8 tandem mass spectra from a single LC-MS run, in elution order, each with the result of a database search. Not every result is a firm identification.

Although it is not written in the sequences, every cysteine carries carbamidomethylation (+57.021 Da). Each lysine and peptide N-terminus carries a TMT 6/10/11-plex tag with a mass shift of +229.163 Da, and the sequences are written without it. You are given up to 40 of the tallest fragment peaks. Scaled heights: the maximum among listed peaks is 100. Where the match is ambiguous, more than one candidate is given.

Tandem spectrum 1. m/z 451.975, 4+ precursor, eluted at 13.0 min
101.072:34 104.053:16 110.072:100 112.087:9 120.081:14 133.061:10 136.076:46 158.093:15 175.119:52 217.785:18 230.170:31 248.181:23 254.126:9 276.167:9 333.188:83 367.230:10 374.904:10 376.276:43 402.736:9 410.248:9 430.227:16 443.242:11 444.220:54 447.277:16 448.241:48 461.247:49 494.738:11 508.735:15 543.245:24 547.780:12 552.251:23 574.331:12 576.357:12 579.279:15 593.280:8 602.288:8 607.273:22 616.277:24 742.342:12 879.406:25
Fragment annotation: [(175.119, "y1+"), (276.167, "y2+"), (333.188, "y3+"), (461.247, "y4+"), (574.331, "y5+"), (448.241, "b1+"), (579.279, "b2+"), (742.342, "b3+"), (879.406, "b4+"), (508.735, "b5++"), (552.251, "b6++"), (616.277, "b7++"), (158.093, "y1-NH3+"), (444.220, "y4-NH3+"), (543.245, "b6-H2O++"), (607.273, "b7-H2O++"), (101.072, "imm Q"), (104.053, "imm M"), (110.072, "imm H"), (112.087, "imm R-NH3"), (136.076, "imm Y"), (230.170, "cleaved tag")]
Best hit: W[Dioxidation]MYHHSQLQGTR - 0.90
Modified residues: dioxidation on W1
Organism: Rattus norvegicus

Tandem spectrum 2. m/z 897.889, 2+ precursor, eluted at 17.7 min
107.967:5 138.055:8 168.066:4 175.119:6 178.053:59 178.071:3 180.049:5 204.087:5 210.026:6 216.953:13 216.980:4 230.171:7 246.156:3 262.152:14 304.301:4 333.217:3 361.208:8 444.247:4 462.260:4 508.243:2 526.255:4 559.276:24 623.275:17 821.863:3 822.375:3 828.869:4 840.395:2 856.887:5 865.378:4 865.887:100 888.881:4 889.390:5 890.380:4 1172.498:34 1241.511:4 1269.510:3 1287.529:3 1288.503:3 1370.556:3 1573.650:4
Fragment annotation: [(175.119, "y1+"), (262.152, "y2+"), (1172.498, "y10+"), (1287.529, "y11+"), (361.208, "b1+"), (508.243, "b2+"), (623.275, "b3+"), (1269.510, "y11-H2O+"), (1370.556, "y12-CH4SO+"), (444.247, "b2-CH4SO+"), (559.276, "b3-CH4SO+"), (333.217, "a1+"), (865.887, "parent-CH4SO++"), (888.881, "parent-H2O++"), (230.171, "cleaved tag"), (889.390, "parent-H2O++ iso1")]
Best hit: MM[Oxidation]N[Deamidated]GSHYSYSESR - 0.40

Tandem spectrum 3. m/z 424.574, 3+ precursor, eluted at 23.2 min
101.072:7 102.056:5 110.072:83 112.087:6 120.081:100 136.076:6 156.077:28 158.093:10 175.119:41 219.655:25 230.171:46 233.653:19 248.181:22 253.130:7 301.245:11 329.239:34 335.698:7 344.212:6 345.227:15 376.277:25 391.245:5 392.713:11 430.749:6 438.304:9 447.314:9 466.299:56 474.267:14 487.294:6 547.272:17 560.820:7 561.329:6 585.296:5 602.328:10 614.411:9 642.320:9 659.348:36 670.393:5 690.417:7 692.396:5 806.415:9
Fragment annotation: [(175.119, "y1+"), (345.227, "y3+"), (474.267, "y4+"), (602.328, "y5+"), (659.348, "y6+"), (806.415, "y7+"), (329.239, "b1+"), (466.299, "b2+"), (233.653, "b2++"), (670.393, "b4+"), (335.698, "b4++"), (158.093, "y1-NH3+"), (585.296, "y5-NH3+"), (642.320, "y6-NH3+"), (301.245, "a1+"), (438.304, "a2+"), (101.072, "imm Q"), (102.056, "imm E"), (110.072, "imm H"), (112.087, "imm R-NH3"), (120.081, "imm F"), (230.171, "cleaved tag")]
Best hit: VHFGQEGIR - 0.99
Modified residues: only the fixed ones

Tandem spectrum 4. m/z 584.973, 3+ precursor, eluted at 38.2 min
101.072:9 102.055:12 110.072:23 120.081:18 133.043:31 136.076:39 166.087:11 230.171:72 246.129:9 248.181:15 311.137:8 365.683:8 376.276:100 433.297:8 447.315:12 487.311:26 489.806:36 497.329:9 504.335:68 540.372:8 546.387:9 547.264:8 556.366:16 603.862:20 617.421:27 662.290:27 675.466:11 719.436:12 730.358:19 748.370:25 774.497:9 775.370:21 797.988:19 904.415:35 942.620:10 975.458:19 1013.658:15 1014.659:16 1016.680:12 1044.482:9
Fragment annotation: [(376.276, "y1+"), (504.335, "y2+"), (617.421, "y3+"), (748.370, "b4+"), (487.311, "y2-NH3+"), (730.358, "b4-H2O+"), (101.072, "imm Q"), (102.055, "imm E"), (230.171, "cleaved tag")]
Best hit: IEEM[Oxidation]EEELQK picked at isotope +1 - 0.30

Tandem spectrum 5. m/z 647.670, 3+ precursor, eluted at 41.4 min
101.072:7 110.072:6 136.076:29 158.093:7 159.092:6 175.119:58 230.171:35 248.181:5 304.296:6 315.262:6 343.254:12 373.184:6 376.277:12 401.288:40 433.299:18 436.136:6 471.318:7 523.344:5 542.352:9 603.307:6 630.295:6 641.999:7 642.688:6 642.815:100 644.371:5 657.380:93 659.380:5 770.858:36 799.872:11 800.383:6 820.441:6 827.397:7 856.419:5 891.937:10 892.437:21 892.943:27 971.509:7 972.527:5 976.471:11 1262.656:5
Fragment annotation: [(175.119, "y1+"), (401.288, "y3+"), (644.371, "y5+"), (642.815, "y10++"), (799.872, "y14++"), (343.254, "b1+"), (471.318, "b3+"), (542.352, "b4+"), (657.380, "b5+"), (820.441, "b6+"), (158.093, "y1-NH3+"), (976.471, "y8-NH3+"), (315.262, "a1+"), (641.999, "parent-NH3+++"), (101.072, "imm Q"), (136.076, "imm Y"), (230.171, "cleaved tag")]
Best hit: IGAADYQPTEQDILR and a sodium ion in place of a proton (+21.982 Da), position not fixed by the fragments - 0.90
Organism: Rattus norvegicus

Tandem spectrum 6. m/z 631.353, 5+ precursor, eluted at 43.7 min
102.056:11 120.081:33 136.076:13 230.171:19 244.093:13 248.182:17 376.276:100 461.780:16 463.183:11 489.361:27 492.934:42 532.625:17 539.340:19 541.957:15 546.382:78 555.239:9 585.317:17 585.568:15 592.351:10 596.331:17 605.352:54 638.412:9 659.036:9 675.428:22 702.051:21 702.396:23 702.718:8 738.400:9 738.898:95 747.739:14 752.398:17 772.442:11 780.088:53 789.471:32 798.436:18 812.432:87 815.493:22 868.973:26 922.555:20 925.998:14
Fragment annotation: -
Best hit: unidentified

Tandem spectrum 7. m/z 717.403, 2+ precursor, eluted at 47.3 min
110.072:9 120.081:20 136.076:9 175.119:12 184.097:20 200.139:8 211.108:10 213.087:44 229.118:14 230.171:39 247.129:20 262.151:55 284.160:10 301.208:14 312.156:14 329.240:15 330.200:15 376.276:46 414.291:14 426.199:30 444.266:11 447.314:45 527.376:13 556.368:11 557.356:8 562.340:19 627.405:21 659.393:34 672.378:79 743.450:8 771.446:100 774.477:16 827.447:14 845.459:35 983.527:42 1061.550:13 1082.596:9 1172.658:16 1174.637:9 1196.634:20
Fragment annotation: [(175.119, "y1+"), (262.151, "y2+"), (301.208, "b1+"), (414.291, "b2+"), (527.376, "b3+"), (1172.658, "b9+"), (230.171, "cleaved tag")]
Best hit: AILWSLSGDSR - 0.75

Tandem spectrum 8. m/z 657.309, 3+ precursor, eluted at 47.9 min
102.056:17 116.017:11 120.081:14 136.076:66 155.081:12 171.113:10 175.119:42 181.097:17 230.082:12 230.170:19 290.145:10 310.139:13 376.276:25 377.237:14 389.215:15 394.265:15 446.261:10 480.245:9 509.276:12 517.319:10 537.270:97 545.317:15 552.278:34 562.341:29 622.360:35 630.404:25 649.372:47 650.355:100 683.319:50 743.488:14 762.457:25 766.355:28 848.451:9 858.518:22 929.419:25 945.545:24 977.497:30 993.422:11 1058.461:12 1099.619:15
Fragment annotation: [(175.119, "y1+"), (290.145, "y2+"), (389.215, "y3+"), (552.278, "y4+"), (683.319, "y5+"), (993.422, "y7+"), (377.237, "b1+"), (537.270, "b2+"), (650.355, "b3+"), (848.451, "b5+"), (977.497, "b6+"), (766.355, "y6-CH4SO+"), (929.419, "y7-CH4SO+"), (1058.461, "y8-CH4SO+"), (509.276, "a2+"), (622.360, "a3+"), (102.056, "imm E"), (120.081, "imm F"), (136.076, "imm Y"), (230.170, "cleaved tag")]
Best hit: FCIPTEYM[Oxidation]MYVDR - 0.98
Modified residues: oxidation on M8
Organism: Rattus norvegicus

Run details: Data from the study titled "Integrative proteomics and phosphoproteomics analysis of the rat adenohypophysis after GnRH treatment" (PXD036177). This sample is of Rattus norvegicus origin. Proteins were proteolysed with trypsin. Setup: Q Exactive HF, HCD.